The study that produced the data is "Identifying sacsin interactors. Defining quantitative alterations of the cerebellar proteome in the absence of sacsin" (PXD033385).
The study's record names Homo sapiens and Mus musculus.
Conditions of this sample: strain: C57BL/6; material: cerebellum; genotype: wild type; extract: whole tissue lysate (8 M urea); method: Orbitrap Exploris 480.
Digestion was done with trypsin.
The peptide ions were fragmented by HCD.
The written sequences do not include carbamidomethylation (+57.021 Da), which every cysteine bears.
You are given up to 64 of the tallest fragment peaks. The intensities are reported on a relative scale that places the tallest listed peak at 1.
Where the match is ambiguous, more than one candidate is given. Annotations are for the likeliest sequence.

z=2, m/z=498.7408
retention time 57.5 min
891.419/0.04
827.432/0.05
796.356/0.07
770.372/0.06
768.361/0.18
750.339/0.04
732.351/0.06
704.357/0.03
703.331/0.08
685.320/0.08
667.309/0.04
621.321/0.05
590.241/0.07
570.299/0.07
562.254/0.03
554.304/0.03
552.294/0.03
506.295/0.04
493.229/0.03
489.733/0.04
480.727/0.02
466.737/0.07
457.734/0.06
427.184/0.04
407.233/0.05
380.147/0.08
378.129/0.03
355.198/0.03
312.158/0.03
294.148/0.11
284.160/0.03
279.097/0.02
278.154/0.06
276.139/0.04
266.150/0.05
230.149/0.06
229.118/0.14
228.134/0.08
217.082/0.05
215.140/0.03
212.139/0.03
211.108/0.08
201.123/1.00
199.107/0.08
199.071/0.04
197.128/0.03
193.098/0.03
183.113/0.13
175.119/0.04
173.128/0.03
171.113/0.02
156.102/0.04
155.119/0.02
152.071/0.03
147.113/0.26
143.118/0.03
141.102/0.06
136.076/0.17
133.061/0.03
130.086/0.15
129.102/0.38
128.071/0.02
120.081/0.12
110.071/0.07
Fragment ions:
129.102,y1-H2O
130.086,y1-NH3
136.076,Imm-Y
147.113,y1
197.128,int IT-H2O
201.123,a2
211.108,b2-H2O
215.140,int IT
229.118,b2
278.154,y2
312.158,b3-H2O
489.733,parent-H2O²⁺
493.229,b4
667.309,y5
768.361,y6
First choice: DITYEPMK - very likely
Mods: none; Formula: C44H69N9O15S; Calculated monoisotopic mass: 995.4634 Da; Cleavages seen: 5 of 7; From protein: BTB/POZ domain-containing protein KCTD19 (Kctd19, Q562E2); Taxon: Mus musculus; Precursor neutral mass: 995.467 Da; Order not shown by the fragments: D1-I2, E5-P6